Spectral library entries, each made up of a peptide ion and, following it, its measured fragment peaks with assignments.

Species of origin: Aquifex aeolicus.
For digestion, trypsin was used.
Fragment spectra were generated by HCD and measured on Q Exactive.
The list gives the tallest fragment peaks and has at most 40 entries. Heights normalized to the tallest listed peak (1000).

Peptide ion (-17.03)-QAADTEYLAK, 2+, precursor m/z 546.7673
155.0809|191 (a2)
157.1333|208
169.0613|206
171.1124|215
175.1187|554
183.0768|213 (b2)
183.1491|185
187.0710|263
199.1803|451
200.1392|548 (y2-H2O)
201.1230|455 (y2-NH3)
218.1498|364 (y2)
228.1339|228
240.1340|358
244.1654|387
263.0692|211
284.0883|218
286.1395|240
288.2022|1000
369.1774|295
494.2972|292 (y4)
502.2970|268
526.2375|203
573.3373|181
588.2760|181
602.3545|219
623.3460|261 (y5)
679.3385|673
680.3336|266
693.3586|227
724.3878|347 (y6)
736.3931|289
801.3775|186
807.3942|320
839.4128|342 (y7)
865.4366|581
866.4521|188
881.4686|307
882.4831|182
921.4675|302
Est. probability: 90%

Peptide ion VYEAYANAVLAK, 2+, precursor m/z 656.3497
151.0623|73
157.0969|95
175.1187|83
201.0861|70 (int(EA))
214.0536|172
218.1498|83 (y2)
223.1073|683
231.0795|86
235.1078|72 (int(AY))
235.1439|979 (a2)
249.0902|179
251.1028|202
261.1550|259
263.1385|390 (b2)
265.1176|119 (int(YE-CO))
293.1123|137 (int(YE))
297.1812|156
331.2350|175 (y3)
334.1398|271
352.1515|125
364.1494|109 (int(YEA))
392.1829|172 (b3)
396.2481|116
404.2494|104
430.3023|98 (y4)
552.2474|76
567.3135|124
615.3819|158 (y6)
623.3141|72
623.8134|109
686.4207|290 (y7)
811.4344|1000
849.4754|308 (y8)
894.4757|77
920.5172|439 (y9)
995.5225|80
996.5178|123
1049.5612|520 (y10)
1059.5079|97
1060.5226|112
Est. probability: 99%

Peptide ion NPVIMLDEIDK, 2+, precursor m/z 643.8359
165.1025|83
169.1336|138 (int(PV-CO))
184.1075|83 (a2)
195.0760|98 (b2-NH3)
197.1284|147 (int(PV))
201.1231|102
204.1340|157
212.1028|237 (b2)
221.0915|193
252.1338|121
262.1393|151 (y2)
276.1338|166
277.1164|105
283.1760|104 (a3)
293.1611|107 (b3-H2O)
294.1440|315 (b3-NH3)
301.1866|1000
311.1712|478 (b3)
320.1966|212
348.1917|75
368.1595|102
372.2237|262
375.2228|114 (y3)
424.2567|77 (b4)
489.1992|100 (int(MLDE))
504.2654|117 (y4)
519.2931|118
586.8153|77 (y10^2+)
602.2856|103
619.2942|160 (y5)
626.8109|180
719.4077|214
732.3766|390 (y6)
790.4449|365
863.4173|677 (y7)
901.4786|118
918.5051|146
976.5006|712 (y8)
1075.5667|193 (y9)
1122.6045|76
Est. probability: 99%

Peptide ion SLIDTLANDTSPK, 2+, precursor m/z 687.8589
157.1338|184
171.1131|183
173.1283|905 (a2)
175.1185|337
197.1289|198
201.1234|1000 (b2)
215.1386|164
216.0976|289
227.1026|226
229.1184|200
232.1403|177
243.1334|399
244.1653|285 (y2)
266.1505|167
270.1071|142
294.1440|175
312.1551|332 (int(IDT-H2O))
317.1594|163
330.1656|175 (int(IDT))
331.1976|239 (y3)
441.1969|583
462.2304|351
506.2708|661
512.2310|182
581.2568|164
591.2734|356
630.2964|152
661.3159|337 (y6)
662.3126|992
715.3660|160
732.3508|601 (y7)
775.3964|412
845.4398|337 (y8)
862.4230|961
914.4795|164
933.4693|535
946.4903|390 (y9)
1011.5331|608
1061.5122|738 (y10)
1174.5900|274 (y11)
Est. probability: 99%

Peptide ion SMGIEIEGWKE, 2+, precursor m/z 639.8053
159.0916|88 (W immonium)
171.0765|34
171.1127|81 (int(GI))
191.0848|917 (a2)
215.1385|40 (int(IE-CO))
219.0796|405 (b2)
243.1338|63 (int(IE))
244.1078|29 (int(GW))
259.1270|39 (y2-NH3)
276.1013|610 (b3)
276.1546|373 (y2)
298.1562|39
300.1549|108 (int(GIE))
315.1814|87 (int(WK))
361.1897|176 (a4)
373.1497|57 (int(EGW))
389.1846|59 (b4)
429.1985|43 (int(EIEG))
458.2388|42
462.2356|83 (y3)
486.2307|46 (int(IEGW))
500.2167|42 (b5-H2O)
501.2437|40 (y4-H2O)
518.2272|63 (b5)
519.2557|295 (y4)
542.2851|29
587.2825|88 (y10-H2O^2+)
599.3063|37
615.2754|45
630.2880|81 (y5-H2O)
648.2985|250 (y5)
672.3004|48
757.3879|47
761.3828|294 (y6)
785.3822|83
872.4138|124 (y7-H2O)
890.4246|610 (y7)
1003.5101|101 (y8)
1042.5208|51 (y9-H2O)
1060.5300|1000 (y9)
Est. probability: 99%